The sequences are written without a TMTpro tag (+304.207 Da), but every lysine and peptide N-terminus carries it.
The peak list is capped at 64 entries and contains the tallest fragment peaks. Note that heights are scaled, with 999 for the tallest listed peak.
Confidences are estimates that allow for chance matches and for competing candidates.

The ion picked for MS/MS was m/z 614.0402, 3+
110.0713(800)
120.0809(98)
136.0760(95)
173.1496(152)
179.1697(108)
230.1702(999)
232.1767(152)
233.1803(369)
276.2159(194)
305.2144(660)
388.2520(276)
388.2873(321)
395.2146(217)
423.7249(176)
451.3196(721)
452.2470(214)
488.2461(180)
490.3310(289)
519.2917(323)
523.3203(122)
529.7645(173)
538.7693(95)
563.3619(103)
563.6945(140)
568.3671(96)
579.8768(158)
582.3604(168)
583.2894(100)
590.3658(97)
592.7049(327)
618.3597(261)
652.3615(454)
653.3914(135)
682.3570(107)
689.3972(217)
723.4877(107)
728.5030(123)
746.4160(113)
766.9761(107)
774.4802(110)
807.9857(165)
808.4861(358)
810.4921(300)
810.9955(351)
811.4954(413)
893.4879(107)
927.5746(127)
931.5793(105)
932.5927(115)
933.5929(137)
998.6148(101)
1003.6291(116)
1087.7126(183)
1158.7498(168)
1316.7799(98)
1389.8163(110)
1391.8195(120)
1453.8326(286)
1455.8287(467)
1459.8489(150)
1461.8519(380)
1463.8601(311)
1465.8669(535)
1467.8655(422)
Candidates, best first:
  M[+15.9949]MVAGFKK (confidence 90%)
Mods: oxidation on M1
Molecular formula: C65[13C]21H145N13[15N]6O19S2
Backbone bonds with an ion: 5 of 7
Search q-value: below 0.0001
Source protein: Heterogeneous nuclear ribonucleoprotein U (HNRNPU, Q00839)
Organism: Homo sapiens
Precursor neutral mass: 1839.099 Da
Residues the ladder does not order: G5-K7
Annotated peaks: 451.3196 (y(1)), 305.2144 (intact tag), 592.7049 (precursor-CH4SO+++), 519.2917 (b(2)-CH4SO), 618.3597 (b(3)-CH4SO), 689.3972 (b(4)-CH4SO), 452.2470 (b(1)), 1087.7126 (y(4)), 1158.7498 (y(5)), 579.8768 (y(5)++), 746.4160 (b(5)-CH4SO), 682.3570 (b(3)), 893.4879 (b(6)-CH4SO), 583.2894 (b(2)), 120.0809 (imm. F)

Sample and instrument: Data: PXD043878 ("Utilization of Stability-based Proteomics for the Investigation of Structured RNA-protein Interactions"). Sample origin: Homo sapiens. Recorded for this sample: strain: LNCaP; material: nuclear lysate. Protease: trypsin. These are HCD spectra acquired on Orbitrap Exploris 480.